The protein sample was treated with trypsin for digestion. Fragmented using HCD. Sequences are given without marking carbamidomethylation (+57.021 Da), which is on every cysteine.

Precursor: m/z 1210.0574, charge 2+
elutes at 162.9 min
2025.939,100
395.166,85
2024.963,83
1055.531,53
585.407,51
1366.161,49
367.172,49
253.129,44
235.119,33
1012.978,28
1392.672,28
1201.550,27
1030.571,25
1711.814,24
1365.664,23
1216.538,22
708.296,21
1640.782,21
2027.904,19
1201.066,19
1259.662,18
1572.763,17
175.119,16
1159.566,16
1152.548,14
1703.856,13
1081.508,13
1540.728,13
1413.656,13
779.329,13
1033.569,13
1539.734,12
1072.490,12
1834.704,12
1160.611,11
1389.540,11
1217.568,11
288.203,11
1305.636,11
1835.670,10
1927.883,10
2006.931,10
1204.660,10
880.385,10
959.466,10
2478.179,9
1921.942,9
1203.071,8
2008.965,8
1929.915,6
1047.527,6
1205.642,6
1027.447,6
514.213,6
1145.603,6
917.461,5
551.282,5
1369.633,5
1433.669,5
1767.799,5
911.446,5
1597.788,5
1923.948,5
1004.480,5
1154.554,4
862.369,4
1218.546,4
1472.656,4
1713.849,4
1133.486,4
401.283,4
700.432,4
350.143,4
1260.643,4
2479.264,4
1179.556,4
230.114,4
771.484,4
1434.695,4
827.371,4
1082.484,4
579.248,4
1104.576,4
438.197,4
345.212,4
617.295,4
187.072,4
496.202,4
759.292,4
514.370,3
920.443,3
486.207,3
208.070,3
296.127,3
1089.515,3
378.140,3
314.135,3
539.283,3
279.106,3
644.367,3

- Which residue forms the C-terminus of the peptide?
  Arginine (R).

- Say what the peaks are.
  175.119 -> y(1) +R; 288.203 -> y(2) +L; 401.283 -> y(3) +I; 514.370 -> y(4) +L; 585.407 -> y(5) +A; 700.432 -> y(6) +D; 771.484 -> y(7) +A; 1030.571 -> y(9) +CV; 1145.603 -> y(10) +D; 1305.636 -> y(11) +C; 1392.672 -> y(12) +S; 1539.734 -> y(13) +F; 1640.782 -> y(14) +T; 1711.814 -> y(15) +A; 1927.883 -> y(17) +SE; 2024.963 -> y(18) +P; 1012.978 -> y(18)++; 1081.508 -> y(19)++ +H; 1152.548 -> y(21)++ +AA; 187.072 -> b(2) +DA; 395.166 -> b(4) +AH; 579.248 -> b(6) +PS; 708.296 -> b(7) +E; 779.329 -> b(8) +A; 880.385 -> b(9) +T; 1027.447 -> b(10) +F; 1389.540 -> b(13) +SCD; 1834.704 -> b(17); 2006.931 -> y(18)-H2O; 1004.480 -> y(18)-NH3++; 1072.490 -> y(19)-H2O++; 862.369 -> b(9)-H2O; 230.114 -> a(3); 367.172 -> a(4); 1201.066 -> parent-H2O++; 1201.550 -> parent-NH3++; 235.119 -> internal HP; 296.127 -> internal PSE-H2O; 314.135 -> internal PSE; 1540.728 -> y(13) M+1

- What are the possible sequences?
  DAAHPSEATFSCDCVADALILR [secure]

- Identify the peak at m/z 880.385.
  The m/z 880.385 peak is b(9), meaning the first 9 residues (DAAHPSEAT), charge 1+.

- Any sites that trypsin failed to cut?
  None present.

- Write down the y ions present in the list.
  y1, y2, y3, y4, y5, y6, y7, y9, y10, y11, y12, y13, y14, y15, y17, y18, y19 and y21.